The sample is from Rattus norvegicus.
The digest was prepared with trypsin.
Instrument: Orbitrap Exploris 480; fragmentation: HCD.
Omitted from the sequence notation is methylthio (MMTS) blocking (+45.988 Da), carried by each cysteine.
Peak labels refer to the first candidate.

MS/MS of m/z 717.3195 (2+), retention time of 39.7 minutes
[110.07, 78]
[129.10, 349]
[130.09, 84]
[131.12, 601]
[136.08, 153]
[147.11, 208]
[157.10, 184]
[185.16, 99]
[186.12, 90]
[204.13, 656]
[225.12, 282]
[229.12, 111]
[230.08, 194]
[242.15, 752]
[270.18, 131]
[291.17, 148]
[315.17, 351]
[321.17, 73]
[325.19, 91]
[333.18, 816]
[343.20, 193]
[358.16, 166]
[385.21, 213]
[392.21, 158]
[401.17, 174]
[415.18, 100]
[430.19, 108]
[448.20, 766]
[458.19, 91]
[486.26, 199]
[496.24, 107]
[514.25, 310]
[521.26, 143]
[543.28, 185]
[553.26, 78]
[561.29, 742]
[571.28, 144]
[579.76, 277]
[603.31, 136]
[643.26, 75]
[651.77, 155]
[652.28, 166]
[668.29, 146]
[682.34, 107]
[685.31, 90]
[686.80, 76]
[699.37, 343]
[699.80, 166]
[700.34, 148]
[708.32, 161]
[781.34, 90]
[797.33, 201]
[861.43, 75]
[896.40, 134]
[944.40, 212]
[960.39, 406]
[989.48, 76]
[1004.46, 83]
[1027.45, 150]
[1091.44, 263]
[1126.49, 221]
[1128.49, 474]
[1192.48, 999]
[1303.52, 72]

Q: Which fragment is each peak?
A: 147.11 = y1; 204.13 = y2; 291.17 = y3; 392.21 = y4; 521.26 = y5; 668.29 = y6; 797.33 = y7; 960.39 = y8; 1091.44 = y9; 1192.48 = y10; 242.15 = b2; 343.20 = b3; 129.10 = y1-H2O; 130.09 = y1-NH3; 186.12 = y2-H2O; 896.40 = y8-CH4SO; 1128.49 = y10-CH4SO; 1303.52 = y11-NH3; 651.77 = y11-H2O 2+; 225.12 = b2-NH3; 325.19 = b3-H2O; 685.31 = precursor-CH4SO 2+; 708.32 = precursor-H2O 2+; 136.08 = imm(Y); 652.28 = y11-H2O 2+ M+1

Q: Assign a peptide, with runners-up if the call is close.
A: LQTMYEM[Oxidation]ETSGK, 99%

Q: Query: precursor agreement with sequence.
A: The deviation from the calculated m/z of 717.3180 is +2.1 ppm.

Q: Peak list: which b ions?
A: b2 and b3.

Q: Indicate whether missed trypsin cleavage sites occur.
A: Zero.

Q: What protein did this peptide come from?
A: Mitochondrial ornithine transporter 1 (Slc25a15, A0A0G2K309), residues 134 to 145.